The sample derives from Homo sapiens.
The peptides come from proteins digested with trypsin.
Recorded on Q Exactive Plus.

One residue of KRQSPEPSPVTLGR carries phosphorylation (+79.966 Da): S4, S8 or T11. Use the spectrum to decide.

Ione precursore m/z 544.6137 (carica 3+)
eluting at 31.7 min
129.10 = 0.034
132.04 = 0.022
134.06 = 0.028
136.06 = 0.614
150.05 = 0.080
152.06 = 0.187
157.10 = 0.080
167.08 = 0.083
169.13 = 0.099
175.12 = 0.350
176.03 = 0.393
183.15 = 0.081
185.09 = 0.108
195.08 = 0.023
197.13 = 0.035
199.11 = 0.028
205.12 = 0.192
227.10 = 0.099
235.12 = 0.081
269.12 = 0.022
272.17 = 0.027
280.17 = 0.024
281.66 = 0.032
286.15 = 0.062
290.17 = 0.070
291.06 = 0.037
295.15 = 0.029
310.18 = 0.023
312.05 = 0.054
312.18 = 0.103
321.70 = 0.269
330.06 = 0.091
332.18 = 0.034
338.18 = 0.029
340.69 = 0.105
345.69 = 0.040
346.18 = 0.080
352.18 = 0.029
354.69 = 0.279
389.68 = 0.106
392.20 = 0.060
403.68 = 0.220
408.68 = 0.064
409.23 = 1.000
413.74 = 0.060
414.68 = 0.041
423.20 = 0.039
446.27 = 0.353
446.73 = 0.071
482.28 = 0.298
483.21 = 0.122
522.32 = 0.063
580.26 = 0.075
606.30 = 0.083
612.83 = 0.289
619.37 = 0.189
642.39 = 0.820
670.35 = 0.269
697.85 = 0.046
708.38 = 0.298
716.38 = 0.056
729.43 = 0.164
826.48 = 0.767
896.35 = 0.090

The modification is on S4: KRQS(ph)PEPSPVTLGR. b6(2+) at 403.68, y7 at 729.43 and y8 at 826.48 can be matched with the modification on S4, but not with it on S8. y4 at 446.27, y6 at 642.39 and y8 at 826.48 will fit S4 but will not fit T11.

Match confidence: near certain, 99%
Marked peaks: y6 (642.39), y8 (826.48), y4 (446.27), y1 (175.12), b6-98 (708.38), b4-98 (482.28), b6-98(2+) (354.69), y6(2+) (321.70), b6(2+) (403.68), y7 (729.43), int(PS) (185.09), int(PV-28) (169.13), int(PE) (227.10), int(PS-18) (167.08), int(PS-28) (157.10), b4 (580.26), b8-98(2+) (446.73), b5-98(2+) (290.17), y8(2+) (413.74), int(PV) (197.13), int(PE-28) (199.11)